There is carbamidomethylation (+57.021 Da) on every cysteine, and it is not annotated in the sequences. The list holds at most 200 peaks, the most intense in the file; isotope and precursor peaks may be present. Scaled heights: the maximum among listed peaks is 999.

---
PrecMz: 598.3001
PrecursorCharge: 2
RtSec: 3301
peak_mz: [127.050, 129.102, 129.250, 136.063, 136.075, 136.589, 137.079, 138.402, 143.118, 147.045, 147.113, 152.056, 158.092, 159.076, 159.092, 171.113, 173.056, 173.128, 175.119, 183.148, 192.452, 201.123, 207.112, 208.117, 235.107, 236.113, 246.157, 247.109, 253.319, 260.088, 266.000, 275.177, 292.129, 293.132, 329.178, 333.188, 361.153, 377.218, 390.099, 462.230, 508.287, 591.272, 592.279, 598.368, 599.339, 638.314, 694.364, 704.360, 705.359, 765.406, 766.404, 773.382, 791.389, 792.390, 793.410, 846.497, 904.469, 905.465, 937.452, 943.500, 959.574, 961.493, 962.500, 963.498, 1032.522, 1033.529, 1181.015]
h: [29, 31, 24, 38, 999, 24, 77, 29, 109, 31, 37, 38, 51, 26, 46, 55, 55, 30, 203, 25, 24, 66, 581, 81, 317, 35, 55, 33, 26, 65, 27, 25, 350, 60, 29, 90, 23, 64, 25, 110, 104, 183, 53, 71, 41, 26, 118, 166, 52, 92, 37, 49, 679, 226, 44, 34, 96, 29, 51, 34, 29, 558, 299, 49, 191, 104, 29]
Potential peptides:
1. YAGLSLEESAR (near certain)
Formula: C51H82N14O19
Error: -2.0 ppm
Explained intensity: 81%
Bonds covered: 10 of 10
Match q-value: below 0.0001
Source protein: Isoaspartyl peptidase (ansB, Q1LNI7)
Taxon: Cupriavidus metallidurans
Neutral mass: 1194.586 Da
Stretches of unproven order: none
Matched peaks:
175.12 y1+
246.16 y2+
333.19 y3+
462.23 y4+
591.27 y5+
704.36 y6+
791.39 y7+
904.47 y8+
961.49 y9+
1032.52 y10+
235.11 b2+
292.13 b3+
158.09 y1-NH3+
773.38 y7-H2O+
207.11 a2+
143.12 int(GL-CO)
159.08 int(SA)
171.11 int(GL)
173.13 int(LS-CO)
201.12 int(LS)
136.08 imm Y
137.08 imm Y isotope
208.12 a2+ isotope
236.11 b2+ isotope
293.13 b3+ isotope
592.28 y5+ isotope
705.36 y6+ isotope
792.39 y7+ isotope
905.47 y8+ isotope
962.50 y9+ isotope
963.50 y9+ 2nd isotope
1033.53 y10+ isotope
Likely co-fragmented peptide: DGSGDAWYVAR (2+), giving b2+ 173.06, b3+ 260.09, y4+ 508.29, y5+ 694.36, y6+ 765.41, y8+ 937.45

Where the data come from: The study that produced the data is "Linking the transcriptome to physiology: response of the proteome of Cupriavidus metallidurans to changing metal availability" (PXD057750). Sample species: Cupriavidus metallidurans CH34. Sample details: medium: Tris-buffered mineral salt medium with sodium gluconate. The proteins underwent trypsin digestion. The mass spectrometer used was Orbitrap Exploris 480, with HCD as the fragmentation method.